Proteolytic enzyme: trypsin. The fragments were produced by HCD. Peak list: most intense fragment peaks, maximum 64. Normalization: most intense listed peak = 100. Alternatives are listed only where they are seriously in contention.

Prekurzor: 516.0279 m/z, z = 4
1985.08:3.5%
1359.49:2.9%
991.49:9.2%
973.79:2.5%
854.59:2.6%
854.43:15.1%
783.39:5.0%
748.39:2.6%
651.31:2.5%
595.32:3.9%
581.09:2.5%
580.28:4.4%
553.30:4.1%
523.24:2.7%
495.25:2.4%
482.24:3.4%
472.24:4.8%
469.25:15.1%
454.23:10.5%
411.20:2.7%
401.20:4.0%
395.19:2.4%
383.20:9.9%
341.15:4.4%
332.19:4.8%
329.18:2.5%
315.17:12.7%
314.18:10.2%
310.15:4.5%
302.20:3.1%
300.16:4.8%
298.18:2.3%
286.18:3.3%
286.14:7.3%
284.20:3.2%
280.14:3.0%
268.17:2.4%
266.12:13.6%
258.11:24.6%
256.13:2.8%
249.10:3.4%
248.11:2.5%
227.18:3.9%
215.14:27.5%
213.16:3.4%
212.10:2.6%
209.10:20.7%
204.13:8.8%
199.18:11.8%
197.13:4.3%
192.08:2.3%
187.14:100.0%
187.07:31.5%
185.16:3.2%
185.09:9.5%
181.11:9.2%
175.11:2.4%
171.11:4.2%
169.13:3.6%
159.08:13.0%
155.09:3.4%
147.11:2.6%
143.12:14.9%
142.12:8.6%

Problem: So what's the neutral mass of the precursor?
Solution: 2060.082 Da; that is (m/z − 1.00728) times 4.

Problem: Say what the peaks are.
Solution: 187.14 (a2), 187.07 (int(AD)), 215.14 (b2), 258.11 (int(ADA)), 209.10 (int(AH)), 854.43 (y7), 469.25 (y4), 143.12 (int(AV-CO)), 266.12 (int(QH)), 159.08 (int(AD-CO)), 315.17 (y3-NH3), 199.18 (int(LI-CO)), 454.23 (b5-H2O), 314.18 (y3-H2O), 383.20 (b4-H2O), 991.49 (y8), 181.11 (int(AH-CO)), 204.13 (y2), 286.14 (int(DAV)), 783.39 (y6), 300.16 (int(LAD)), 472.24 (b5), 332.19 (y3), 310.15 (int(TAH)), 580.28 (y5-NH3), 197.13 (b2-H2O), 171.11 (int(AV)), 553.30 (b6-H2O), 401.20 (b4), 227.18 (int(LI)), 213.16 (int(VL)), 286.18 (b3), 284.20 (int(AVL)), 185.16 (int(VL-CO)), 280.14 (int(AHA)), 411.20 (int(TTAH)), 523.24 (int(HAWQ)), 147.11 (y1), 268.17 (b3-H2O)

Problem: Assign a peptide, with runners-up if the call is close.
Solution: TLADAVLITTAHAWQHQGK (prob. 0.99)

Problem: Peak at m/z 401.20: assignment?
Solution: The peak at m/z 401.20 belongs to b4, i.e. the first 4 residues (TLAD), charge 1+.